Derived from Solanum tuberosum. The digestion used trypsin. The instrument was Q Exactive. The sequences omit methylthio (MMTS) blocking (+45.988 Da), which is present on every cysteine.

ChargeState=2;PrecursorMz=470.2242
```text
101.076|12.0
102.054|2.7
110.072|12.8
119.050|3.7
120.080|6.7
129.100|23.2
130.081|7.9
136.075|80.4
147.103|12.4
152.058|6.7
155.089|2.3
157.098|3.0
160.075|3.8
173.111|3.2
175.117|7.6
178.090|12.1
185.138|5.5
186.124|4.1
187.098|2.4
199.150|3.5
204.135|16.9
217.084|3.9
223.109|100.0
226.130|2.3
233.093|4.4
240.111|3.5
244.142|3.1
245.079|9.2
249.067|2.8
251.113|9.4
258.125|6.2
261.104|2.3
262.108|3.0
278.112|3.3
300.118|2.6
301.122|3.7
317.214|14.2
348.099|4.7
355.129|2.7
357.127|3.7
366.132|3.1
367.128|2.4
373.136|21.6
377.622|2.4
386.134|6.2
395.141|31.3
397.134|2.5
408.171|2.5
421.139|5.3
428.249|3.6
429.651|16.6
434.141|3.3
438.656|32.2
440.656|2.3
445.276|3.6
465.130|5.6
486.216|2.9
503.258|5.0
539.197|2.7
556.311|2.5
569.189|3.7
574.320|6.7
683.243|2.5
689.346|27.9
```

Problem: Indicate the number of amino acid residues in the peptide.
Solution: 8 residues.

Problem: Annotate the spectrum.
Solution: 102.054 imm(E) | 136.075 imm(Y) | 186.124 y2-18 | 204.135 y2 | 217.084 DE-28 internal | 223.109 a2 | 233.093 b2-18 | 245.079 DE internal | 317.214 y3 | 366.132 b3 | 373.136 DEQ internal | 428.249 y4-17 | 445.276 y4 | 486.216 DEQI internal | 556.311 y5-18 | 574.320 y5 | 689.346 y6

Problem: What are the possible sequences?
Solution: SYDEQIGK, 99%

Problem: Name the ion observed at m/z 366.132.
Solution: m/z 366.132 is assigned as b3, that is, the first 3 residues (SYD), charge 1+.

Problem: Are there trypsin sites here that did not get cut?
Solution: Zero.